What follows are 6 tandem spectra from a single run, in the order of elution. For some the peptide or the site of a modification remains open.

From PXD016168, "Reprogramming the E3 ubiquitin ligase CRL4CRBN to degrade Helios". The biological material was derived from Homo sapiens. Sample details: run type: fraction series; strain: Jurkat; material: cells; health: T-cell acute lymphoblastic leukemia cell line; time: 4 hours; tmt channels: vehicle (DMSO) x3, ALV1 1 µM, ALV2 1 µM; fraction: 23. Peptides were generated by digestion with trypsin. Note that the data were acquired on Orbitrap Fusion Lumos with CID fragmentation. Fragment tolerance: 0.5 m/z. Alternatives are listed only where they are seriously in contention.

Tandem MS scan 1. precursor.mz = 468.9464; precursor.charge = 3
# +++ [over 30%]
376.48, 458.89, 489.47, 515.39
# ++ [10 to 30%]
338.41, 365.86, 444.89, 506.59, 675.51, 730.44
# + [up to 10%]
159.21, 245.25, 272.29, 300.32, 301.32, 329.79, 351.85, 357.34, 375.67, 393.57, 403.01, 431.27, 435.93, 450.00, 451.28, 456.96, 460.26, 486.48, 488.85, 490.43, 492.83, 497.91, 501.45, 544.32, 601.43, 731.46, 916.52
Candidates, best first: {"K[TMT6plex]QDEWIK[TMT6plex]": "likely, 75%", "[TMT6plex]-KQDEWIK[TMT6plex]": "long shot, 10%"}
Localization is not certain.
Explained peaks, taking the likeliest candidate:
515.39: b6^2
376.48: y1
458.89: b5^2
489.47: y2
338.41: y3^2
730.44: b4
365.86: b4^2
675.51: y3
506.59: b6-H2O^2
450.00: b5-H2O^2
486.48: b2
245.25: y2^2
916.52: b5
601.43: b3
451.28: y5-H2O^2
159.21: imm W
490.43: y2 M+1
301.32: b3^2
731.46: b4 M+1

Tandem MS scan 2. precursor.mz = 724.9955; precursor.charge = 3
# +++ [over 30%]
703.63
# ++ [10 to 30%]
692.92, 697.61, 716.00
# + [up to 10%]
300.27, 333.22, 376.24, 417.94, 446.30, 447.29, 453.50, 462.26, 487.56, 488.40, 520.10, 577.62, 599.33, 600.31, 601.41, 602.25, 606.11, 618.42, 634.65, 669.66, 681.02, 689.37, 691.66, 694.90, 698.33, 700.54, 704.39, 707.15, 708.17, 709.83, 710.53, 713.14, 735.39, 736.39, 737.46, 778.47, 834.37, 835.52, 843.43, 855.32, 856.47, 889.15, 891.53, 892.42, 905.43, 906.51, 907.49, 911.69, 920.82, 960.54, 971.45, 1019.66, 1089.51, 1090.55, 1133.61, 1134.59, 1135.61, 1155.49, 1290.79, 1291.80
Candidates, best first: {"[TMT6plex]-ESC[Carbamidomethyl]EVALDM[Oxidation]YEHETGR at M+2": "near certain, 99%"}
Explained peaks:
834.37: b5
599.33: y5
905.43: b6
735.39: b4
462.26: y4
891.53: y7
1133.61: b8
333.22: y3
446.30: b2

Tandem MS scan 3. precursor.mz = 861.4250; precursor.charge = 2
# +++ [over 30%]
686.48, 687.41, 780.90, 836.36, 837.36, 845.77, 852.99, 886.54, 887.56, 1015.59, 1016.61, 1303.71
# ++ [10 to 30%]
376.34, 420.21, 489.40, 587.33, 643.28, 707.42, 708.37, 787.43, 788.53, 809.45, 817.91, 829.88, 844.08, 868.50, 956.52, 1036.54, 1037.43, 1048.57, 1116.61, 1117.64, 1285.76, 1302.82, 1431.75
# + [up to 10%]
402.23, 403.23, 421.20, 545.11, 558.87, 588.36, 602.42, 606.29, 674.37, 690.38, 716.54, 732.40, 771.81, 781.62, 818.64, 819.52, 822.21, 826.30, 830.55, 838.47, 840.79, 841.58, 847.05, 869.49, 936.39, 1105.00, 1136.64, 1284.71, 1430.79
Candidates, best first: {"[TMT6plex]-EEVVTVETWQEGS": "near certain, 99%"}
Explained peaks:
886.54: b6
836.36: y7
1015.59: b7
686.48: b4
707.42: y6
1117.64: y10-H2O
1302.82: b9
1116.61: b8
1036.54: y9
587.33: b3
420.21: y4
787.43: b5
868.50: b6-H2O
606.29: y5
402.23: y4-H2O
1430.79: b10
690.38: y6-NH3
1284.71: b9-H2O

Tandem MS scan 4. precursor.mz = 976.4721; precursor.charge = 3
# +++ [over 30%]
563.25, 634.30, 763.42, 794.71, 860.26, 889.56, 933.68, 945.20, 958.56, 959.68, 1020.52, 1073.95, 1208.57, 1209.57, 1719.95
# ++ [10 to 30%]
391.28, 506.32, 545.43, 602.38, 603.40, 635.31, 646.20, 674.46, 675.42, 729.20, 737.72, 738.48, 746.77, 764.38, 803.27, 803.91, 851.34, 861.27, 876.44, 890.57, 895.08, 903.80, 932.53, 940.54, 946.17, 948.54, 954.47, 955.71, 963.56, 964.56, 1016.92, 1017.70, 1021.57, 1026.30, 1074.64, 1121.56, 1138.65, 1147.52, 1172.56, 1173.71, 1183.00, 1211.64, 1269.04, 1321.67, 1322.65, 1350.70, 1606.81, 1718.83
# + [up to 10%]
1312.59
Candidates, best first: {"[TMT6plex]-MALESQSPGC[Carbamidomethyl]TTLLSTGSLEAGDSER at M+1": "likely, 65%", "[TMT6plex]-MALESQ[Deamidated]SPGC[Carbamidomethyl]TTLLSTGSLEAGDSER": "long shot, 35%"}
Either deamidation, or the instrument picked a heavier isotope.
Explained peaks, taking the likeliest candidate:
794.71: b13-H2O^2
860.26: b14^2
763.42: y7
958.56: b7-H2O
889.56: b6
634.30: y6
959.68: b7-H2O M+1
1020.52: y10
1208.57: y12
563.25: y5
945.20: b16-H2O^2
1209.57: y12 M+1
1021.57: y10 M+1
1173.71: b21-H2O^2
1147.52: b20^2
890.57: b6 M+1
674.46: b4
903.80: b15^2
764.38: y7 M+1
506.32: y4
1321.67: y13
963.56: y9
876.44: y8
948.54: a7
635.31: y6 M+1
391.28: y3
1121.56: y11
1718.83: b14
954.47: b16^2
1026.30: b18^2
545.43: b3
1269.04: b23^2
1312.59: b24^2

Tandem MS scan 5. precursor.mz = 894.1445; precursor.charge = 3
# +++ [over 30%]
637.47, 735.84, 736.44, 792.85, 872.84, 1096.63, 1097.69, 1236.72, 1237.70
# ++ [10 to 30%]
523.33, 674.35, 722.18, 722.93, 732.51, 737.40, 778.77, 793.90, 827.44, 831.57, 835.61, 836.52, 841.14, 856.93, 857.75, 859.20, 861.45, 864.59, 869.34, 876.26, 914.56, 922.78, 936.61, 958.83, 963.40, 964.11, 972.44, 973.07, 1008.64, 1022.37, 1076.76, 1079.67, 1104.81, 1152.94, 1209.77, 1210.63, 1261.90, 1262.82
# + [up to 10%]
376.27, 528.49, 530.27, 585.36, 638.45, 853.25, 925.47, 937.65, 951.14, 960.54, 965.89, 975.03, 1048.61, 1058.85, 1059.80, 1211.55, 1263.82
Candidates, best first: {"[TMT6plex]-GLQGFVGSTC[Carbamidomethyl]PHIC[Carbamidomethyl]TVVNFK[TMT6plex] at M+1": "likely, 65%", "[TMT6plex]-GLQGFVGSTC[Carbamidomethyl]PHIC[Carbamidomethyl]TVVN[Deamidated]FK[TMT6plex]": "long shot, 30%"}
Either deamidation, or the instrument picked a heavier isotope.
Explained peaks, taking the likeliest candidate:
736.44: y4
1096.63: y7
792.85: b13^2
1236.72: b10
872.84: b14^2
1097.69: y7 M+1
735.84: b12^2
1237.70: b10 M+1
637.47: y3
737.40: y4 M+1
1022.37: b17^2
1209.77: y8
831.57: b6
936.61: y6
1076.76: y17^2 or b9
1210.63: y8 M+1
732.51: b5
523.33: y2
1152.94: b19^2
835.61: y5
836.52: y5 M+1
376.27: y1
937.65: y6 M+1
585.36: b4
638.45: y3 M+1
528.49: b3
853.25: y12^2

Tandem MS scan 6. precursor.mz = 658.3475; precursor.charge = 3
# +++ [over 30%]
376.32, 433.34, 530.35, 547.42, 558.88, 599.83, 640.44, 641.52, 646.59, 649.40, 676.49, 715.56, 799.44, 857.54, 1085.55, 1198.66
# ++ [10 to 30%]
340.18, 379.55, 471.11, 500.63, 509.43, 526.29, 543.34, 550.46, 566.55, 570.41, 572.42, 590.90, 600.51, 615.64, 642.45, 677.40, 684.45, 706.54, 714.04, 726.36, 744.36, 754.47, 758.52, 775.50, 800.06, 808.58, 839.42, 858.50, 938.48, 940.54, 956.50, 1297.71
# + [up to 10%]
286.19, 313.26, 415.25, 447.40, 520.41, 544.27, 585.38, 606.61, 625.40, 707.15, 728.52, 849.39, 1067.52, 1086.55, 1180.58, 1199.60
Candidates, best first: {"EEVGEEAIVELVENGK[TMT6plex]": "near certain, 99%"}
Explained peaks:
433.34: y2
547.42: y3
676.49: y4
599.83: b11^2
857.54: b8 or y14^2
558.88: y8^2
640.44: b12-H2O^2
1198.66: b11
1085.55: b10
649.40: b12^2
376.32: y1
530.35: y3-NH3
715.56: y11^2
799.44: b15^2
808.58: y13^2
714.04: b13^2
956.50: b9
543.34: b10^2
526.29: b5-H2O
615.64: y9^2
1297.71: b12
509.43: y7^2
775.50: y5
758.52: y5-NH3
839.42: b8-H2O
590.90: b11-H2O^2
726.36: b7-H2O
340.18: b3-H2O
744.36: b7
938.48: b9-H2O
677.40: y4 M+1
1199.60: b11 M+1
1067.52: b10-H2O
1180.58: b11-H2O
415.25: b4
1086.55: b10 M+1
606.61: y9-H2O^2